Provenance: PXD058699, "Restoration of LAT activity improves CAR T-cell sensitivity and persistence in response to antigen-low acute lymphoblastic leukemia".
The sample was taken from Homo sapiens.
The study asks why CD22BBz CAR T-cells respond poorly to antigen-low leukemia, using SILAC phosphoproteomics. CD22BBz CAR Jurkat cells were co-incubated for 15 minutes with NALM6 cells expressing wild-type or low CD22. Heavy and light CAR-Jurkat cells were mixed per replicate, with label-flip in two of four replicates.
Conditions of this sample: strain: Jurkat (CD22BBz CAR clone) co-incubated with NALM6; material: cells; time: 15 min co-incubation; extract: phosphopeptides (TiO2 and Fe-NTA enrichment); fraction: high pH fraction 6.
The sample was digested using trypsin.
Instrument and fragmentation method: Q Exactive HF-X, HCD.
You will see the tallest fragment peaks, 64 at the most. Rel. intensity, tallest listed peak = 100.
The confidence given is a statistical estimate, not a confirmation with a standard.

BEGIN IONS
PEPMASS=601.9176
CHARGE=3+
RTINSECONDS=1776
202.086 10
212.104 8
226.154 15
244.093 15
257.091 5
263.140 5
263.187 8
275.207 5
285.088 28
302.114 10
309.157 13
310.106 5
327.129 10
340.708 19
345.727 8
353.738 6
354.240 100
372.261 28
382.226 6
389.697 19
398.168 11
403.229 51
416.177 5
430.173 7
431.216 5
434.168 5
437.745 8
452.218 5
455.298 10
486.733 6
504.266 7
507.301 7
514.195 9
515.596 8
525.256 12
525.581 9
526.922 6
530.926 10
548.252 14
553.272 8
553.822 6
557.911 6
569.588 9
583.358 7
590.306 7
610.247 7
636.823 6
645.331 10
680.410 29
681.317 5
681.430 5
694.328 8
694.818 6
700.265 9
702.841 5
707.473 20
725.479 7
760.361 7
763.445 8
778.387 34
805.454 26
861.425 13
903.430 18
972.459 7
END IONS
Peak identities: [(275.207, "y2"), (372.261, "y3"), (553.272, "y4"), (778.387, "y7"), (389.697, "y7^2"), (302.114, "b2"), (430.173, "b3"), (455.298, "y4-98"), (583.358, "y6-98"), (680.410, "y7-98"), (340.708, "y7-98^2"), (861.425, "y8-98"), (431.216, "y8-98^2"), (514.195, "b4-17"), (700.265, "b6-17"), (416.177, "internal DQTA")]
Interpretation: WDQTADQT[+79.9663]PGAT[+79.9663]PKK
How sure: near certain
Formula: C71H112N20O31P2
Theoretical neutral mass: 1802.7278 Da
Explained intensity: 27%
Bond coverage: 6 of 14
Protein match: Splicing factor 3B subunit 1 (SF3B1, O75533)
Protein positions: 200-214
Species: Homo sapiens
Neutral mass: 1802.731 Da